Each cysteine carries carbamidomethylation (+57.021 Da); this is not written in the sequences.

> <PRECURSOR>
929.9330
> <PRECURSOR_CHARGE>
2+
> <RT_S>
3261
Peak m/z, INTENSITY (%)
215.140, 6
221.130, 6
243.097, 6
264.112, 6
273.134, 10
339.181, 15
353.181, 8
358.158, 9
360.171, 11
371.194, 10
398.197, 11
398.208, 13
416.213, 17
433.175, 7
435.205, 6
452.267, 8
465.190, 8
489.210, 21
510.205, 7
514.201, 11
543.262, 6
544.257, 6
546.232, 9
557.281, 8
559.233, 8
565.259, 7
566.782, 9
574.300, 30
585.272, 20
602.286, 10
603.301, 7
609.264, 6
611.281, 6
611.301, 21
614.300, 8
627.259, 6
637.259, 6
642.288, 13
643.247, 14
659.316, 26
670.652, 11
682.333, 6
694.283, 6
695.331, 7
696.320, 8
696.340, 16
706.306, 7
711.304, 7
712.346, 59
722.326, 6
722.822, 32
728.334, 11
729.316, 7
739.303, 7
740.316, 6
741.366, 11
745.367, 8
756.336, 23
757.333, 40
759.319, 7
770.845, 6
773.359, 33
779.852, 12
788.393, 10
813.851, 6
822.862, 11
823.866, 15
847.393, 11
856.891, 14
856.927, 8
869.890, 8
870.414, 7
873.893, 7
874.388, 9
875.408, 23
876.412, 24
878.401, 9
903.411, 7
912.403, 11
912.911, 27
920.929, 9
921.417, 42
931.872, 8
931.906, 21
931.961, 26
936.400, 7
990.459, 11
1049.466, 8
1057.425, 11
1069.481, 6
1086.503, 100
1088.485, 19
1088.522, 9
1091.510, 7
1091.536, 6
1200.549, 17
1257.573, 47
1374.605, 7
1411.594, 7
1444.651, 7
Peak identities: 611.30 [y4] | 712.35 [y5] | 875.41 [y6] | 1086.50 [y8] | 1200.55 [y9] | 1257.57 [y10] | 722.33 [y11(2+)] | 822.86 [y13(2+)] | 215.14 [b2] | 416.21 [b4] | 602.29 [b5] | 659.32 [b6] | 773.36 [b7] | 870.41 [b8] | 695.33 [y5-NH3] | 1069.48 [y8-NH3] | 770.85 [y12-NH3(2+)] | 813.85 [y13-H2O(2+)] | 398.21 [b4-H2O] | 585.27 [b5-NH3] | 642.29 [b6-NH3] | 756.34 [b7-NH3] | 574.30 [a5] | 745.37 [a7] | 920.93 [precursor-H2O(2+)] | 921.42 [precursor-NH3(2+)] | 489.21 [internal TSNW] | 876.41 [y6+i]
Assignment: ITSNWGNPNYTCLYR, probability 0.99
Modifications: only the fixed ones | Share of listed intensity explained: 46% | Backbone bonds with an ion: 9 of 14 | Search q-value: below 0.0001

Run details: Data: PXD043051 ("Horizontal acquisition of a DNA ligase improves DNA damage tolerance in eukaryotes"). The origin of the sample is Adineta vaga. Sample details: material: whole animal soluble protein extract. The digest was prepared with trypsin. The instrument used was timsTOF Pro.